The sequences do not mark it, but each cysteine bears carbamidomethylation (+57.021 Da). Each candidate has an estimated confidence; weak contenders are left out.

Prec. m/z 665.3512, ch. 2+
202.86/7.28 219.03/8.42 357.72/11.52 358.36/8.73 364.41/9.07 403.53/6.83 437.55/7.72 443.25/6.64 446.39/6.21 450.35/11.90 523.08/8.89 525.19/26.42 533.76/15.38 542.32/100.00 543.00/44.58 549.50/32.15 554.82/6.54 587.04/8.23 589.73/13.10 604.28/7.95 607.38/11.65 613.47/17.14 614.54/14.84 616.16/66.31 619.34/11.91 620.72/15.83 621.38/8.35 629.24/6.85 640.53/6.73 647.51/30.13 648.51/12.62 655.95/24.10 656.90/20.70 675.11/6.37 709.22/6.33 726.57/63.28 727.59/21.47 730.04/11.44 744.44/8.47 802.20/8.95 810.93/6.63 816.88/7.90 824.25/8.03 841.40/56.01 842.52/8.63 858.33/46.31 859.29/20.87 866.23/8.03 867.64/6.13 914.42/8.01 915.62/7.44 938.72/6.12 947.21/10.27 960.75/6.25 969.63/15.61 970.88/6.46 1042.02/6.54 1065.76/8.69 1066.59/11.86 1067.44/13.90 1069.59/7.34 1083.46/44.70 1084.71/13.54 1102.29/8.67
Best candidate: VFNQDLYFKR
Reliability: almost certain, 99%
Elemental formula: C63H92N16O16; Error: +0.1 ppm; Share of listed intensity explained: 41%; Bonds covered: 7 of 9; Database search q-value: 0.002; Measured neutral mass: 1328.688 Da; Stretches of unproven order: F8-R10
Peak annotations:
a2+: 219.03
y3+: 450.35
y8++: 542.32
b5+: 604.28
y4+: 613.47
y9++: 616.16
y5+: 726.57
y5+ isotope: 727.59
y6+: 841.40
y6+ isotope: 842.52
y7+: 969.63
y8-NH3+: 1066.59
y8+: 1083.46

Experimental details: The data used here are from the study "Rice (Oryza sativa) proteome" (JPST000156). Sample source (organism): Oryza sativa. Peptides were produced with trypsin as the protease. The experiment used LTQ Orbitrap as its mass spectrometer. Expect fragment mass errors of up to 0.5 m/z.